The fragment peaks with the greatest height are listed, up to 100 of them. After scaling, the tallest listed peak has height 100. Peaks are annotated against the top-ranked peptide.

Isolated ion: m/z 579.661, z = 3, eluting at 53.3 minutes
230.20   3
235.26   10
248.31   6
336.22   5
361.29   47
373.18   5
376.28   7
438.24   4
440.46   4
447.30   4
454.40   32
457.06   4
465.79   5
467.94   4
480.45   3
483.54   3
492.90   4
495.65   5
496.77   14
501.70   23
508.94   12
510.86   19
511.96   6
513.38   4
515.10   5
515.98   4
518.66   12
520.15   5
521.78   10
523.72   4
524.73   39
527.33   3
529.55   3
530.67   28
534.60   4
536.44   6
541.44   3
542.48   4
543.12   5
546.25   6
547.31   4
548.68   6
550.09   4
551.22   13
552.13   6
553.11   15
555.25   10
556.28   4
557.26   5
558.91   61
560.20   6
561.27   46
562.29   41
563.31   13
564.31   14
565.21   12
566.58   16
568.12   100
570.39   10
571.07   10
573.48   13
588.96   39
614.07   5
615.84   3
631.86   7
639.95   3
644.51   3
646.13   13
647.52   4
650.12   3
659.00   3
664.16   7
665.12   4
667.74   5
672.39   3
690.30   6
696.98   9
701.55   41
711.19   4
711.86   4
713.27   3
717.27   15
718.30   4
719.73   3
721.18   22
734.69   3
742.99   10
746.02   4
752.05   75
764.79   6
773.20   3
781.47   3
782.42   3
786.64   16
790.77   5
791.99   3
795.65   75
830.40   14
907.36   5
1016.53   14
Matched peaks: y2 +SE at 235.26, y3 +T at 336.22, y5 +PQ at 561.27, y6 +R at 717.27, y7 +I at 830.40, y8 +W at 1016.53, y8^2 at 508.94, b2 +[TMT6plex]-HA at 438.24, b3 +L at 551.22, b4^2 +K[Acetyl] at 361.29, b5 +W at 907.36, b5^2 at 454.40, b6^2 +I at 510.86, b7^2 +R at 588.96, b9^2 +PQ at 701.55, b10^2 +T at 752.05, b11^2 +S at 795.65, b11^3 at 530.67, b10-18^2 at 742.99, b11-18^2 at 786.64, b10^3 or b6-18^2 at 501.70, b3+i at 552.13, y6+i at 718.30
Possible peptides:
#1 [TMT6plex]-HALK[Acetyl]WIRPQTSE (0.99)
Modified residues: a TMT 6/10/11-plex tag on the N-terminus and acetylation on K4
Calculated monoisotopic mass: 1735.9572 Da
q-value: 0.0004
Protein match: Zinc finger CCCH domain-containing protein 14 (ZC3H14, Q6PJT7)
Residues: 725-736
Neutral mass: 1735.961 Da

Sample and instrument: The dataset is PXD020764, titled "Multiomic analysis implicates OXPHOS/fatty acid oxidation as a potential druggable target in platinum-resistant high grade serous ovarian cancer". The sample was obtained from Homo sapiens. Paired high grade serous ovarian cancer cell lines taken from three patients before and after acquiring platinum resistance were treated with carboplatin (8 and 24 hours) or vehicle, in biological triplicate, and profiled by multiomics to find pathways linked to resistance. These runs are the acetylome of the cell lines, multiplexed as six TMT-10plex groups, each with a pooled bridge channel. Cell lysates digested, acetyl-lysine peptides enriched with an antibody, TMT-10plex labelled with a pooled bridge channel, analysed by LC-MS/MS on an Orbitrap Fusion. Conditions of this sample: material: cells; health: high grade serous ovarian cancer; extract: acetyl-lysine peptide enrichment (acetylome); multiplexed conditions: cell line pairs (platinum-sensitive and resistant), carboplatin 8 h, 24 h or vehicle, plus bridge channel. Enzymatic digestion was performed using trypsin. Acquisition details: instrument Orbitrap Fusion, fragmentation CID. Fragment m/z values are accurate only to about 0.5.